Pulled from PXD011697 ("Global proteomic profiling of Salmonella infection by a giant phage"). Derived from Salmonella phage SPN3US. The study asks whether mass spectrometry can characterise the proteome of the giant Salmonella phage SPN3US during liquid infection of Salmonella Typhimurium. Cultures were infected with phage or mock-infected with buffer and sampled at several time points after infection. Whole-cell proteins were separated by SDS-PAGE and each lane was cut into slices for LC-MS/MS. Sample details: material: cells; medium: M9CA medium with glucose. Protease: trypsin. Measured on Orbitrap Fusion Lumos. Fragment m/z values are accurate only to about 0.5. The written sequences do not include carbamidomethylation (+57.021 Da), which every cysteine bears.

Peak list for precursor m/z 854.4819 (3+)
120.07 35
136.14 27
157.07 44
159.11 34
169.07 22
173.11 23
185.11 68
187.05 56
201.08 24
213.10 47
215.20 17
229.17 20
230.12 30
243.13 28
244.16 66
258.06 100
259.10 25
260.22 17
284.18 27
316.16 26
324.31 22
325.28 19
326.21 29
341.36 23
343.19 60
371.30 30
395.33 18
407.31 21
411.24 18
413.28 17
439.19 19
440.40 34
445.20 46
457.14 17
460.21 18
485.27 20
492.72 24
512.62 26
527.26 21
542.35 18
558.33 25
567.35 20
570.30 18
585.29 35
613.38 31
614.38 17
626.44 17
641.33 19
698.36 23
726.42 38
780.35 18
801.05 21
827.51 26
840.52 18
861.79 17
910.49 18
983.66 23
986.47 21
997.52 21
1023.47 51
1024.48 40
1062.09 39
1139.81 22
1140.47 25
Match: N(deam)AALPILFAALLAEEPVEIQNVPK, very high
Chemical formula: C119H193N27O35; Calculated mass: 2560.4152 Da; Error: +3.4 ppm; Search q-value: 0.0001
Ions assigned: b(3) = 258.06, y(2) = 244.16, y(3) = 343.19, b(2) = 187.05, y(9) = 1023.47, y(9) 13C = 1024.48, immonium F = 120.07, y(5) = 585.29, a(2) = 159.11, a(3) = 230.12, b(4) = 371.30, y(3)-NH3 = 326.21, y(7) = 827.51, b(10) = 983.66, y(6) = 698.36, b(2)-H2O = 169.07, y(4) 2+ = 229.17, y(11) 2+ or b(13) 2+ = 641.33, y(4)-H2O = 439.19, y(4) = 457.14